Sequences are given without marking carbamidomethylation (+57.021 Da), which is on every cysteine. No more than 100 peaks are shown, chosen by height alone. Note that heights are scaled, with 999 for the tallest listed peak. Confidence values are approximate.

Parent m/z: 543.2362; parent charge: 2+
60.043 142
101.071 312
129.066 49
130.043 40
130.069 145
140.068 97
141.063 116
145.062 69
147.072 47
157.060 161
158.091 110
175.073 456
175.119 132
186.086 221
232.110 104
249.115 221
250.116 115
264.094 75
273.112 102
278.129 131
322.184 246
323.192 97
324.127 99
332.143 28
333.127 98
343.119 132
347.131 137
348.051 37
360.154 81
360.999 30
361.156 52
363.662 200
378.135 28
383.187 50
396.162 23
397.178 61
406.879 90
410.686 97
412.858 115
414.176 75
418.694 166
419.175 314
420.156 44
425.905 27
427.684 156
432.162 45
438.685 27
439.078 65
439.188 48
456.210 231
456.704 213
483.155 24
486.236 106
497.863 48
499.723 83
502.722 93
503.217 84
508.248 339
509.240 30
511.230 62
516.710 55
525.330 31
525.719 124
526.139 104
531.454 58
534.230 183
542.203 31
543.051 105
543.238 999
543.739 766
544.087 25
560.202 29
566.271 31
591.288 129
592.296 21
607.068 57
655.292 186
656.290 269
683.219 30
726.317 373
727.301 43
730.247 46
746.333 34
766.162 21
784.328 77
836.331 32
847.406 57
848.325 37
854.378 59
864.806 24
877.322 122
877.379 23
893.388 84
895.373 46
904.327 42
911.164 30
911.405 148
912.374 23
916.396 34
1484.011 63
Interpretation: SSGQAM[+15.9949]GEFR
P(correct): 99%
Other contenders: n/a
PTMs: oxidation on M6; Elemental formula: C43H68N14O17S; Intensity explained: 52%; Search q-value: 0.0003; Protein: Sec-independent protein translocase protein TatA (tatA, I3R3D3); Protein positions: 39-48; Species: Haloferax mediterranei; Precursor neutral mass: 1084.458 Da; Order not shown by the fragments: G7-E8
Annotation: 101.071 [imm Q], 157.060 [b2-H2O], 158.091 [y1-NH3], 175.073 [b2], 175.119 [y1], 322.184 [y2], 343.119 [b4-NH3], 360.154 [b4], 363.662 [y6^2], 418.694 [y7-H2O^2], 419.175 [y7-NH3^2], 456.210 [y8^2], 499.723 [y9^2], 508.248 [y4], 534.230 [parent-H2O^2], 543.238 [parent^2], 543.739 [parent^2 13C], 591.288 [y5-CH4SO], 592.296 [y5-CH4SO 13C], 655.292 [y5], 726.317 [y6], 847.406 [y8-CH4SO], 854.378 [y7], 893.388 [y8-H2O], 911.405 [y8]

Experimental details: Sample: Haloferax mediterranei ATCC 33500. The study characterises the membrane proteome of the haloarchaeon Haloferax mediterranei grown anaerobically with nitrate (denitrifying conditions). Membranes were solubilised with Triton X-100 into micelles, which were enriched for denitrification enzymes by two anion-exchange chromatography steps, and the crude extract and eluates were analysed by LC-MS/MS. Experimental condition: strain: R-4 (ATCC 33500); material: membrane fraction (detergent micelles); genotype: wild type; treatment: anaerobic with 50 mM nitrate (denitrifying); time: 6 days anaerobic incubation; medium: 20% salt water with 0.5% yeast extract; extract: Triton X-100 solubilised membrane proteins; method: reversed-phase peptide LC, positive ESI QTOF, Auto MS/MS. The proteins underwent trypsin digestion. Fragmentation technique: CID.